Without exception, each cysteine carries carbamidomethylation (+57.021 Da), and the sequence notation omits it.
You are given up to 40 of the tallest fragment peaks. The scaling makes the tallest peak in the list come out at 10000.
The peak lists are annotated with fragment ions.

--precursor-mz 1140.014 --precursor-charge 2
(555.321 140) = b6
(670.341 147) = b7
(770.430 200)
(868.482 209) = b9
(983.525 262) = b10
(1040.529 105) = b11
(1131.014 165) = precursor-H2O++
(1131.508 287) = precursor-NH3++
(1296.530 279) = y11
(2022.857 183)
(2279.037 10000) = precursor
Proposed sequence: AIAADIDVVDGPNDEGEM[+15.9949]FER, good; alternatively AIAADIDVVDGP[+15.9949]NDEGEMFER, speculative
Modifications: oxidation on M18
Calculated monoisotopic mass: 2278.0060 Da
Explained intensity: 97%
Bonds covered: 5 of 20
Measured neutral mass: 2278.013 Da

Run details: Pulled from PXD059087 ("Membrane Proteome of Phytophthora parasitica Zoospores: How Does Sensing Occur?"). Sample: Phytophthora nicotianae. Recorded for this sample: material: zoospore flagella membrane fraction; time: zoospore stage; medium: V8 liquid medium, then 2% water agar for 7 days, zoospores released in water; extract: membrane-enriched (Mem-PER), SDS-PAGE gel band in-gel tryptic digest. The peptides come from proteins digested with trypsin. Source instrument: timsTOF Pro.